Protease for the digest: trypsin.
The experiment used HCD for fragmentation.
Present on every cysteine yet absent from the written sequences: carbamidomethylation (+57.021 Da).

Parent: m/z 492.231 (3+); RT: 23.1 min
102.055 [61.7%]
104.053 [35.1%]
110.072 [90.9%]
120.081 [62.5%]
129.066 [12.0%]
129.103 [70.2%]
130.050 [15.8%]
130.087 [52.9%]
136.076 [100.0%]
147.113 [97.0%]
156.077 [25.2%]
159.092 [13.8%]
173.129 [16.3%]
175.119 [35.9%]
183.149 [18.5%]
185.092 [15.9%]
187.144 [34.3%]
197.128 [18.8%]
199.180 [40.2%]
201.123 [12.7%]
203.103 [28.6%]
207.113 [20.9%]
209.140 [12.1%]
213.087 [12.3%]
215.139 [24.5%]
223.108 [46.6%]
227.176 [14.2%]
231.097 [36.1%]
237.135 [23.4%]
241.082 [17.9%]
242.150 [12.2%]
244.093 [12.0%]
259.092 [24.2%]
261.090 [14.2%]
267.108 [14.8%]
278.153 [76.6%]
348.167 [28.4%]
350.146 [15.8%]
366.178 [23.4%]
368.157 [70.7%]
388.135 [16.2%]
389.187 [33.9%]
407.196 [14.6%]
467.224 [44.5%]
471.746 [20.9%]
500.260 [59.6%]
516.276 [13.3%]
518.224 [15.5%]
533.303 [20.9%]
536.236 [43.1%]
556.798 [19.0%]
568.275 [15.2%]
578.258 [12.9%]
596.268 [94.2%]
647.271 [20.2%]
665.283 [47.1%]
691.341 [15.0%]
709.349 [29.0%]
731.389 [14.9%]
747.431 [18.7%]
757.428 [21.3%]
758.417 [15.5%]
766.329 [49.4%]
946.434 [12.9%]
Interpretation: TEHVEITEEEMK
Match confidence: 0.99
Modifications: none; Monoisotopic mass: 1473.6657 Da; Matched intensity: 66%; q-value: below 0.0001; Precursor neutral mass: 1473.671 Da; Stretches of unproven order: T1-E2
Explained peaks: 147.113 y1, 596.268 b5, 110.072 Imm-H, 278.153 y2, 368.157 b3, 129.103 y1-H2O, 102.055 Imm-E, 130.087 y1-NH3, 766.329 y6, 665.283 y5, 467.224 b4, 536.236 y4, 231.097 b2, 104.053 Imm-M, 187.144 internal IT-CO, 389.187 y3-H2O, 709.349 b6, 203.103 a2, 348.167 internal EHV-H2O, 215.139 internal IT, 259.092 internal EE, 366.178 internal EHV, 237.135 internal HV, 647.271 y5-H2O, 197.128 internal IT-H2O, 241.082 internal EE-H2O, 388.135 internal EEE, 350.146 b3-H2O, 518.224 y4-H2O, 568.275 a5, 691.341 b6-H2O, 267.108 internal EH, 407.196 y3, 261.090 internal EM, 578.258 b5-H2O, 213.087 b2-H2O, 209.140 internal HV-CO